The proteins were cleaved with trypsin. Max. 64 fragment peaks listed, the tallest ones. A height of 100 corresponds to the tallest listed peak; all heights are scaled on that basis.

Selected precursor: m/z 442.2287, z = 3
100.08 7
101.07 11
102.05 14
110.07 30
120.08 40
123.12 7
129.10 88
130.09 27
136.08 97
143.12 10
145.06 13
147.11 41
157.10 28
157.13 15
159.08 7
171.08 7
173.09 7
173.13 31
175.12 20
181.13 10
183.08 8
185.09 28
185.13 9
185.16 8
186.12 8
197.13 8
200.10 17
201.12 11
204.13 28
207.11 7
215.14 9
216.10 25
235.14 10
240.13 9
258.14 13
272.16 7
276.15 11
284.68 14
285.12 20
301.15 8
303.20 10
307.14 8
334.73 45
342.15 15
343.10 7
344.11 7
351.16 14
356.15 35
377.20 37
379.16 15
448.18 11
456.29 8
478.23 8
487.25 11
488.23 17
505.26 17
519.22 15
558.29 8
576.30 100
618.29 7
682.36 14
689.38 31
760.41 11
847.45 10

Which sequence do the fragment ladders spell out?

The precursor is at m/z 442.2287, its charge is 3+, and its neutral mass is 1323.664 Da.

Start at 19.018 (water plus a proton) and follow the y series from the C-terminus:
y1 147.11: +128.09 = K
y2 276.15: +129.04 = E
y3 377.20: +101.05 = T
y4 505.26: +128.06 = Q
y5 576.30: +71.04 = A
y6 689.38: +113.08 = L/I
y7 760.41: +71.03 = A
y8 847.45: +87.04 = S
Step from the final y ion to the whole peptide (MH+): 477.22 = an unread stretch

b series read N-terminus first; origin at a proton (1.007):
b2 145.06: +144.05 = maybe G + S; order not shown
b3 216.10: +71.04 = A
b4 379.16: +163.06 = Y
b5 478.23: +99.07 = V

From these steps alone: [gap 144.05]AYVSALAQTEK. Leu and Ile weigh the same, so both are written L.

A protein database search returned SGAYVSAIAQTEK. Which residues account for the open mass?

144.05 Da is SG, whose residues add up to 144.053.
Total: 1323.667 Da calculated, 1323.664 Da from the precursor.

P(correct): 99%
Annotated peaks: 147.11 (y1), 276.15 (y2), 377.20 (y3), 505.26 (y4), 576.30 (y5), 689.38 (y6), 760.41 (y7), 847.45 (y8), 145.06 (b2), 216.10 (b3), 379.16 (b4), 478.23 (b5), 129.10 (y1-H2O), 130.09 (y1-NH3), 258.14 (y2-H2O), 487.25 (y4-H2O), 488.23 (y4-NH3), 558.29 (y5-H2O), 618.29 (b7-H2O), 351.16 (a4), 157.13 (int(AI-CO)), 159.08 (int(SA)), 185.13 (int(AI)), 200.10 (int(AQ)), 272.16 (int(SAI)), 301.15 (int(AQT)), 101.07 (immonium Q), 102.05 (immonium E), 136.08 (immonium Y)